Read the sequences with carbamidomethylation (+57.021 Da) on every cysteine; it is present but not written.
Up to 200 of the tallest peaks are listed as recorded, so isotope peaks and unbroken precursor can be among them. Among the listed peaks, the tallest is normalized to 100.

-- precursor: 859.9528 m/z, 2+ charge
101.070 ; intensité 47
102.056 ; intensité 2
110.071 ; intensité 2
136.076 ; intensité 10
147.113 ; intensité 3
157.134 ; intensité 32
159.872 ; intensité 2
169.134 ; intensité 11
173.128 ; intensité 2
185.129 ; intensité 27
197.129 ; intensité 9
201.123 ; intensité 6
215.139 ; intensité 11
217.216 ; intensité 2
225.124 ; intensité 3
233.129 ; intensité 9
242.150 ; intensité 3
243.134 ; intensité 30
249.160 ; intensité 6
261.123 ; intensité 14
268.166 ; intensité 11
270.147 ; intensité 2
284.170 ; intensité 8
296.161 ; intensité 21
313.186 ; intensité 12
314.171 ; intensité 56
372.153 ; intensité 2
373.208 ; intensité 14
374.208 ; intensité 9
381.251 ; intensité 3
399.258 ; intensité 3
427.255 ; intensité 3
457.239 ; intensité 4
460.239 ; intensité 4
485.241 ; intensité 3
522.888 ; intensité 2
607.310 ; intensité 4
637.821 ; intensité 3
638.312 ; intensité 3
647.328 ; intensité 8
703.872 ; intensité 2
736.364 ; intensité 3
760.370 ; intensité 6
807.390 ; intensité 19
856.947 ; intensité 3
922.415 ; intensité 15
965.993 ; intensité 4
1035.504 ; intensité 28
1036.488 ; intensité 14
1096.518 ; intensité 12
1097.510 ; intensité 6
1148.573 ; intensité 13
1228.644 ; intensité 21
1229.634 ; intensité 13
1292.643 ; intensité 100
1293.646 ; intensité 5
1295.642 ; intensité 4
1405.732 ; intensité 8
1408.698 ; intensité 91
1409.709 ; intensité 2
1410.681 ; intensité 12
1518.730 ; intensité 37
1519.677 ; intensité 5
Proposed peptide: ELALPVSNFM[Oxidation]AFVHK (prob. 0.90)
Theoretical neutral mass: 1717.8862 Da | Mass error: +2.8 ppm | Matched intensity: 36% | Taxon: Drosophila melanogaster | Neutral mass: 1717.891 Da | Residues the ladder does not order: E1-L2, P5-V6, S7-V13
Fragment matches: a1 = 102.056, Imm-H = 110.071, y1 = 147.113, a2 = 215.139, b2-H2O = 225.124, b2 = 243.134, y2 = 284.170, b3-H2O = 296.161, b3 = 314.171, int. ALPV = 381.251, a4 = 399.258, b4 = 427.255, y11-H2O^2 = 637.821, y11-NH3^2 = 638.312, y9 = 1096.518, y11-CH4SO = 1228.644, y11 = 1292.643, y11+i = 1293.646, y12 = 1405.732
Likely interfering peptide: ALQPYILDAEFSPEK/2 at m/z 860.94, with b2 = 185.129, b3 = 313.186, y3 = 373.208, y4 = 460.239, y5 = 607.310, y7 = 807.390, y8 = 922.415, y9 = 1035.504, y12 = 1408.698

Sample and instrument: The sample derives from Drosophila melanogaster. Experimental condition: strain: w1118; material: sperm from seminal vesicles; time: 7 days old; medium: cornmeal medium. Protein digestion was performed with trypsin. The instrument used was Q Exactive.